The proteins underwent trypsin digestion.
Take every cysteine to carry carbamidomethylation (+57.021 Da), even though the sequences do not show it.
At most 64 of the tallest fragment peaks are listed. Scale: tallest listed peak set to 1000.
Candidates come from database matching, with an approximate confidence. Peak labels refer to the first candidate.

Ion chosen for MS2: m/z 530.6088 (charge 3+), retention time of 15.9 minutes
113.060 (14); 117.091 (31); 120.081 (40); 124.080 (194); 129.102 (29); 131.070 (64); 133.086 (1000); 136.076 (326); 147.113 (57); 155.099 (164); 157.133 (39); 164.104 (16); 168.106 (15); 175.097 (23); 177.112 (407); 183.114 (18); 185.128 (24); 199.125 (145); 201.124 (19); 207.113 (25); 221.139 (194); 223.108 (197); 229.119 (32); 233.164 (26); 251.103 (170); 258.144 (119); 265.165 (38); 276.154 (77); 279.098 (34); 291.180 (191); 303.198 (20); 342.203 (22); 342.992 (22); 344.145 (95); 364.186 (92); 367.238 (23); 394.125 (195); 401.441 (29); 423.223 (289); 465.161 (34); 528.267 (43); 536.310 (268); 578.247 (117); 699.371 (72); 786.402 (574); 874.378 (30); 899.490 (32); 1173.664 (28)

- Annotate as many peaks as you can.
  147.113 y1
276.154 y2
423.223 y3
536.310 y4
699.371 y5
786.402 y6
899.490 y7
185.128 b2
578.247 b5
129.102 y1-H2O
258.144 y2-H2O
157.133 a2
342.203 DLL internal
344.145 DDL internal
364.186 LSY internal
394.125 YDD internal
465.161 AYDD internal
120.081 F immonium
136.076 Y immonium

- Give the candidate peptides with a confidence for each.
  LAYDDLLSYLFEK
Confidence: 0.99

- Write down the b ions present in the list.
  b2 and b5.